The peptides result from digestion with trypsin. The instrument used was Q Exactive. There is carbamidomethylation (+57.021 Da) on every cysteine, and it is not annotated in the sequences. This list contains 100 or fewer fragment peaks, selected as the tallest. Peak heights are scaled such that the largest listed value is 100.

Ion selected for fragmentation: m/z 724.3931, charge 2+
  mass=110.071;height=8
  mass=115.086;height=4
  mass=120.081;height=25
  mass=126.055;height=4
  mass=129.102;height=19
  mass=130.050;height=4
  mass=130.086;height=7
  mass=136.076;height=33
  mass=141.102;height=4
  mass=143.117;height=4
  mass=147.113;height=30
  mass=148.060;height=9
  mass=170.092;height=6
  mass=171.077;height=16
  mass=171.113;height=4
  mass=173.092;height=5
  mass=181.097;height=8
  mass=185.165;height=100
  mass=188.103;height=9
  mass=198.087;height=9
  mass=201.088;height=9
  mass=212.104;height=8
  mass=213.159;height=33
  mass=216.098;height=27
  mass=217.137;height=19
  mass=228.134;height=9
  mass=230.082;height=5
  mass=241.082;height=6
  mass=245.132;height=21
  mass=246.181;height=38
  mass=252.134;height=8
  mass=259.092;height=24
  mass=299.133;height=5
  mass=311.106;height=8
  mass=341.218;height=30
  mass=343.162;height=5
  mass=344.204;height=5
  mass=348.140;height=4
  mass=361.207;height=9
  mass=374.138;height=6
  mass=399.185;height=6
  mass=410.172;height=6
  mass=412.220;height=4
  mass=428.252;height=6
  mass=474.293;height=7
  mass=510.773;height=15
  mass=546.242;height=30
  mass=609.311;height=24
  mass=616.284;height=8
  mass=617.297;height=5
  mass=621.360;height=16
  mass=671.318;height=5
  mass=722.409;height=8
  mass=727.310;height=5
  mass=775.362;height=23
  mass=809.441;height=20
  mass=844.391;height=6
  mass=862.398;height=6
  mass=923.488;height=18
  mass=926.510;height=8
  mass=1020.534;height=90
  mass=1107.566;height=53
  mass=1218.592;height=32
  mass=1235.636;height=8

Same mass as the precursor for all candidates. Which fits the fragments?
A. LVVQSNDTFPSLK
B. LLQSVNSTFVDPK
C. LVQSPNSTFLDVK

It is C, LVQSPNSTFLDVK. b and y ions matched in the spectrum: 3 for A, 1 for B and 15 for C.

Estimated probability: 0.99
Fragment assignments:
120.081 Imm-F
129.102 y(1)-H2O
130.086 y(1)-NH3
147.113 y(1)
185.165 a(2)
188.103 int. QS-CO
198.087 int. QS-H2O
212.104 int. PN
213.159 b(2)
216.098 int. QS
228.134 int. VQ
246.181 y(2)
299.133 int. SPN
341.218 b(3)
361.207 y(3)
412.220 int. VQSP
428.252 b(4)
474.293 y(4)
510.773 y(9)++
609.311 y(11)-H2O++
621.360 y(5)
722.409 y(6)
809.441 y(7)
923.488 y(8)
1020.534 y(9)
1107.566 y(10)
1218.592 y(11)-NH3
1235.636 y(11)